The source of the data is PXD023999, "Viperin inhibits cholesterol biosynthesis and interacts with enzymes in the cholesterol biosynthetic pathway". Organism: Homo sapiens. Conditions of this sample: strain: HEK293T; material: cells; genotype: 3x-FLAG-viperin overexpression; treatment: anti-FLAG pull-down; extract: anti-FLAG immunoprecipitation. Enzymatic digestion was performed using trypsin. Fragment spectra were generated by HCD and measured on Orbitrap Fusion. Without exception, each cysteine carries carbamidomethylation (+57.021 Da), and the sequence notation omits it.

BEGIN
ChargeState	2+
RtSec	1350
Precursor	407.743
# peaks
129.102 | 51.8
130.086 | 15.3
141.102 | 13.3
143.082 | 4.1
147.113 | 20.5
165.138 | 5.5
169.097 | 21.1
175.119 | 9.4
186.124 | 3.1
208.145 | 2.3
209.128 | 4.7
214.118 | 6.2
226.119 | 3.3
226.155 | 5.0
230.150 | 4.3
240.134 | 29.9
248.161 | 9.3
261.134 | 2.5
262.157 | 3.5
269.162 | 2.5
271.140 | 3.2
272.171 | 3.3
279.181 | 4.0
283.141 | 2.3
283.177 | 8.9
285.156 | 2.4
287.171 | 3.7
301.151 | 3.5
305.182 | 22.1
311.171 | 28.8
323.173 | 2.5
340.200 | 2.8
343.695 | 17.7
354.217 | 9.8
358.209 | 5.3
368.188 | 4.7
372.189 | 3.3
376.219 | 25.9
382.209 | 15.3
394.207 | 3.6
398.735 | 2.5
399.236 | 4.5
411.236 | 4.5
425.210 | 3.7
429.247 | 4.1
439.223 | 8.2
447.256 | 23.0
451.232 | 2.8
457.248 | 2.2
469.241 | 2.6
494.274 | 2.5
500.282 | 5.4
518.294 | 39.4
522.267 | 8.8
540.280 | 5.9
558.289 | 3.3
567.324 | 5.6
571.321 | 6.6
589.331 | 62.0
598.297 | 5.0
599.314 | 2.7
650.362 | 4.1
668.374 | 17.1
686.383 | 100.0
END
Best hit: KPGQKEK
Confidence: 0.95
Close rivals: -
Mods: none
Molecular formula: C35H63N11O11
Calculated mass: 813.4709 Da
Share of listed intensity explained: 47%
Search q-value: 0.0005
Protein: Hepatoma-derived growth factor-related protein 2 (HDGFL2, Q7Z4V5)
Position in protein: 426-432
Measured neutral mass: 813.471 Da
Stretches of unproven order: K5-E6
Annotated peaks: 129.10 is y1-H2O, 130.09 is y1-NH3, 147.11 is y1, 208.15 is b2-H2O, 209.13 is b2-NH3, 226.16 is b2, 283.14 is PGQ internal, 283.18 is b3, 343.70 is y6++, 394.21 is b4-NH3, 398.74 is precursor-H2O++, 411.24 is b4, 540.28 is PGQKE internal, 571.32 is y5-H2O, 589.33 is y5, 650.36 is b6-H2O, 668.37 is b6, 686.38 is y6